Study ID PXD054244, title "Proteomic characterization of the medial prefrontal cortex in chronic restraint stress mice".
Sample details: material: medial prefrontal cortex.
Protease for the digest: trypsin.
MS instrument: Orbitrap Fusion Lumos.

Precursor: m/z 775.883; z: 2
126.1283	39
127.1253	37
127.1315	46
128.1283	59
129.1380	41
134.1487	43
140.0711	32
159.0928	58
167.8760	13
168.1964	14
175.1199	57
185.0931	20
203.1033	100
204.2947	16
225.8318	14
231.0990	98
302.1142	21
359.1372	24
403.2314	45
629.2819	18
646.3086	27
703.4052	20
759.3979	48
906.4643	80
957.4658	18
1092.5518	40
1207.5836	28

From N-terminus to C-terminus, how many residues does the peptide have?
Its length is 12 residues.

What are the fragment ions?
y1 +R = 175.1199, y3 +LD = 403.2314, y5 +QD = 646.3086, y6 +L = 759.3979, y7 +F = 906.4643, y8 +W = 1092.5518, y9 +D = 1207.5836, b2 +TE = 231.0990, y5-NH3 = 629.2819, a2 = 203.1033, internal DW = 302.1142, immonium W = 159.0928

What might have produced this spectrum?
TELDWFLQDLDR
Conf.: secure
Other possibilities: none found

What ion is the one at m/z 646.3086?
It is y5 at m/z 646.3086: the last 5 residues (QDLDR), charge 1+.

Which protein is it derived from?
E3 ubiquitin-protein ligase TTC3 (Ttc3, O88196), residues 1527 to 1538.